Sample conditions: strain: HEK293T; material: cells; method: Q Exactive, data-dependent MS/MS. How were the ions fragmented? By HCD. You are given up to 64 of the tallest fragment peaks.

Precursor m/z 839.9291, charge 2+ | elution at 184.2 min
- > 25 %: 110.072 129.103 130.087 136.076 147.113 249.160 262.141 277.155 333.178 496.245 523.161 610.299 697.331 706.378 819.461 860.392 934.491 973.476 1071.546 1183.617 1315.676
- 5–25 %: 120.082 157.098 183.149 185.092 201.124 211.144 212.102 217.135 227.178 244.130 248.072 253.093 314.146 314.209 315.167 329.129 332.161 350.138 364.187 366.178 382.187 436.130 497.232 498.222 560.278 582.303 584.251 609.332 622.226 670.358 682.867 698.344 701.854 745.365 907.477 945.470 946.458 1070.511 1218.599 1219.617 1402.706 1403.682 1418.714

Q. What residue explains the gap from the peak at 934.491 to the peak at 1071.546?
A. Gap 137.055: histidine (H), residue mass 137.059.

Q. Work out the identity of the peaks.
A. 110.072 = imm H; 120.082 = imm F; 129.103 = y1-H2O; 130.087 = y1-NH3; 136.076 = imm Y; 147.113 = y1; 157.098 = int. SP-CO; 183.149 = int. IP-CO; 185.092 = int. SP; 201.124 = int. IS; 211.144 = int. IP; 244.130 = y2-H2O; 249.160 = a2; 253.093 = int. HD; 262.141 = y2; 277.155 = b2; 315.167 = y3-H2O; 332.161 = int. SPF; 333.178 = y3; 350.138 = int. YAD; 364.187 = b3; 366.178 = int. HDI; 382.187 = int. PFH; 496.245 = y4; 609.332 = y5; 610.299 = int. PFHDI; 701.854 = y12^2; 706.378 = y6; 745.365 = b6; 819.461 = y7; 860.392 = b7; 934.491 = y8; 973.476 = b8; 1071.546 = y9; 1183.617 = b10; 1315.676 = y11; 1402.706 = y12

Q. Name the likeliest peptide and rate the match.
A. YISPFHDIPIYADK
Confidence: 99%

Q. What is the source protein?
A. Inorganic pyrophosphatase (PPA1, Q15181), residues 28 to 41.

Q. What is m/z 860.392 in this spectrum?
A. m/z 860.392 is b7: the first 7 residues (YISPFHD), charge 1+.

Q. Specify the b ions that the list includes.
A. b2, b3, b6, b7, b8 and b10.

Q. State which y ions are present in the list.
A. y1, y2, y3, y4, y5, y6, y7, y8, y9, y11 and y12.